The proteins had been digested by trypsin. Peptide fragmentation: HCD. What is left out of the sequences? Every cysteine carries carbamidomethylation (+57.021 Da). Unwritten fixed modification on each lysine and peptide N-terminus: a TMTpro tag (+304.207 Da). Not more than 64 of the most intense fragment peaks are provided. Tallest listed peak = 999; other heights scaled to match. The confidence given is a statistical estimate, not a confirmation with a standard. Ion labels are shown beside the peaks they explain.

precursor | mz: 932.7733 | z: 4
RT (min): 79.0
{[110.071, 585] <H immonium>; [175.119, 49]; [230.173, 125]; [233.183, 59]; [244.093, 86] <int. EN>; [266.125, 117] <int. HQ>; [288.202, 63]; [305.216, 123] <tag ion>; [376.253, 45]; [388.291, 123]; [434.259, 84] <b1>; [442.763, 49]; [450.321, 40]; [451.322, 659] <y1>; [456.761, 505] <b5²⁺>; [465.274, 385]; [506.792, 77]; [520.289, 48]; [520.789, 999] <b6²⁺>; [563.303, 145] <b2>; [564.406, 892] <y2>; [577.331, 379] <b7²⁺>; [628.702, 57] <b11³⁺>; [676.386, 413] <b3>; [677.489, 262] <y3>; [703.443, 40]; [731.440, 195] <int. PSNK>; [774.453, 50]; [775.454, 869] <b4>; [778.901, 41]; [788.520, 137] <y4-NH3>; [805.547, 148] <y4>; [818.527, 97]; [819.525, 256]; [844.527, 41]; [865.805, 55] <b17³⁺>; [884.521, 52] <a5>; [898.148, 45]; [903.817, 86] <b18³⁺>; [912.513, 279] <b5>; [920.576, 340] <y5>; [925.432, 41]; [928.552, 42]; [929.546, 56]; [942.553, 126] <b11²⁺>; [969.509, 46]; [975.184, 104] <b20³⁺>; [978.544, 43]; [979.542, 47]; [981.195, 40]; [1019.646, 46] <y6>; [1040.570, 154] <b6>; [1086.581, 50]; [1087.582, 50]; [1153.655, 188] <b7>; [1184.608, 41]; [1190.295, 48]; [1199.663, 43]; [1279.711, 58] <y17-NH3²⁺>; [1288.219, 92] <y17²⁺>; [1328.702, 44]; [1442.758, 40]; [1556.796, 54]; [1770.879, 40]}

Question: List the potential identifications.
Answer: {"EEIVHQLPSNKPEELENNVDQILK": "99%"}

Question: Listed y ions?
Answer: y1, y2, y3, y4, y5, y6 and y17.